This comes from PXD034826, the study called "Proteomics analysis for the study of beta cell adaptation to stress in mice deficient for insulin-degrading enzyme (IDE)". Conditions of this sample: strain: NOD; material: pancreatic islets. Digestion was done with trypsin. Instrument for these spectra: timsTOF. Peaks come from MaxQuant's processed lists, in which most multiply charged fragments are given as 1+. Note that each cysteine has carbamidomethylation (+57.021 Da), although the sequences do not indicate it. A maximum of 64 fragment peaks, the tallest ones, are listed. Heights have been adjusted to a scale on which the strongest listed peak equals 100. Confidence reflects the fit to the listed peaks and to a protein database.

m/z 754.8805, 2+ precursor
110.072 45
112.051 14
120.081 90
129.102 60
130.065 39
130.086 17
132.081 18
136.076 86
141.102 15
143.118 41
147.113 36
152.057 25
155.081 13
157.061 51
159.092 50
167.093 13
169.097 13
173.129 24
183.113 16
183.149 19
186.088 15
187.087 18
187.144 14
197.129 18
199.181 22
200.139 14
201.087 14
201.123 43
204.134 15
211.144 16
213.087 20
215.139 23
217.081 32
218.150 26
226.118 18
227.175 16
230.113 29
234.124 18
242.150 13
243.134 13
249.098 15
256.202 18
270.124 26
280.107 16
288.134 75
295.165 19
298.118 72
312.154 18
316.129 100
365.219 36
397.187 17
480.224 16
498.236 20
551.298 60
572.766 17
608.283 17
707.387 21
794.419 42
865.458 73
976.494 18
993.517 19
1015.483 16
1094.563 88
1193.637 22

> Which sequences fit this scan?
EWVTQASGVWFAK
Certainty: 0.99

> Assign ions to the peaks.
316.129	b2
120.081	immonium F
1094.563	y10
288.134	a2
865.458	y8
298.118	b2-H2O
551.298	y4
129.102	y1-H2O
159.092	immonium W
201.123	y2-NH3
794.419	y7
365.219	y3
147.113	y1
230.113	int(TQ)
218.150	y2
1193.637	y11
707.387	y6
498.236	b4-H2O
993.517	y9
976.494	y9-NH3
130.086	y1-NH3
397.187	b3-H2O
200.139	y2-H2O

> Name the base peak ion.
mz=316.129; ion=b2; description=the first 2 residues (EW), charge 1+

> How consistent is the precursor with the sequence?
Error +0.3 ppm vs. calculated m/z 754.8803.